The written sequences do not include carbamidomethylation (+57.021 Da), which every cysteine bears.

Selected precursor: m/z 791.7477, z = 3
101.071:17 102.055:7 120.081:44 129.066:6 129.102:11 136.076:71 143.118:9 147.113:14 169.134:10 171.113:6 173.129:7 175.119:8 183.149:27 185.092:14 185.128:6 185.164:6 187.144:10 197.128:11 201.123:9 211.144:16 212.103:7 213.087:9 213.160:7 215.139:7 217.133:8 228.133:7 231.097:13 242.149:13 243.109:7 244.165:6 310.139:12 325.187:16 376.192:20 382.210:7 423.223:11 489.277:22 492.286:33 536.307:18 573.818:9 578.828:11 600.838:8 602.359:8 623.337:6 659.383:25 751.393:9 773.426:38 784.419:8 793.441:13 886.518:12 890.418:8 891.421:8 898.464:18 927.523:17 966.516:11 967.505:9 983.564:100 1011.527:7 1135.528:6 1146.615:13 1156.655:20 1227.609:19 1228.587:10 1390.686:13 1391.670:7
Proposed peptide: DPPLLSQFSGGQYPLNGILGGSR
Certainty: near certain
Chemical formula: C106H165N29O33; Explained intensity: 69%; Bond coverage: 16 of 22; Protein match: Bromodomain adjacent to zinc finger domain protein 2A (BAZ2A, Q9UIF9); Species: Homo sapiens; Order not shown by the fragments: D1-P2, S9-Q12, G20-S22
Annotated peaks: 101.071 is Imm-Q; 120.081 is Imm-F; 136.076 is Imm-Y; 143.118 is internal GI-CO; 171.113 is internal GI; 173.129 is internal LS-CO; 175.119 is y1; 183.149 is internal PL-CO; 185.092 is a2; 201.123 is internal LS; 211.144 is internal PL; 213.087 is b2; 228.133 is internal LN; 243.109 is internal GGQ; 310.139 is b3; 325.187 is internal PLN; 376.192 is y4; 382.210 is internal PLNG; 423.223 is b4; 489.277 is y5; 492.286 is y10^2; 536.307 is b5; 573.818 is y11^2; 602.359 is y6; 623.337 is b6; 659.383 is y7; 751.393 is b7; 773.426 is y8; 886.518 is y9; 898.464 is b8; 983.564 is y10; 1146.615 is y11; 1227.609 is b12

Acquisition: Taxonomy: Homo sapiens. Digestion enzyme: trypsin. Fragmentation was done with HCD.